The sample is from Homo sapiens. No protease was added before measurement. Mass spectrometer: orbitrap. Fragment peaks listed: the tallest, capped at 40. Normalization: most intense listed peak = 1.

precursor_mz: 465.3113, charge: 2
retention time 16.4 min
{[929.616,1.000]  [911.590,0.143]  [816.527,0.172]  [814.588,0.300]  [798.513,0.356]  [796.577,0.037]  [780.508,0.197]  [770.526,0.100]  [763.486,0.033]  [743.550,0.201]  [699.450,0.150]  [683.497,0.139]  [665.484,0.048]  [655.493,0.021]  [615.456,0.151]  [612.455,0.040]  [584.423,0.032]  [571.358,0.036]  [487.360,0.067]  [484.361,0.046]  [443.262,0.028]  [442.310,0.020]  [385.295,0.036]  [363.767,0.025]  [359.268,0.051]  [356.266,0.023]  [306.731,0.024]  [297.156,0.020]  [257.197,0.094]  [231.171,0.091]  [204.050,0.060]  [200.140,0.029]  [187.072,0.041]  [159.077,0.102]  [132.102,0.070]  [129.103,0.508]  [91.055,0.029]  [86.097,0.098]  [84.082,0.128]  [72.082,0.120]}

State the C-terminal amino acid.
L/I (leucine or isoleucine).

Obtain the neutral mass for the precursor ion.
Neutral mass: 928.608 Da; formula: (m/z − 1.00728) × 2.

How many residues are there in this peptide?
Residues: 8.

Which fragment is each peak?
y1 +L 132.102 | y2 +V 231.171 | y3 +K 359.268 | y4 +K 487.360 | y5 +K 615.456 | y6 +K 743.550 | y7 +A 814.588 | b2 +DA 187.072 | b4 +KK 443.262 | b5 +K 571.358 | b6 +K 699.450 | b7 +V 798.513 | y6-NH3++ 363.767 | b3-H2O 297.156 | b7-H2O 780.508 | a2 159.077 | a7 770.526 | parent 929.616 | int(AK) 200.140 | int(KK) 257.197 | int(KKV) 356.266 | int(KKK) 385.295 | int(KKKV) 484.361 | Imm-V 72.082 | Imm-K-NH3 84.082 | Imm-L/I 86.097

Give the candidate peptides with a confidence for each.
DAKKKKVL (0.99)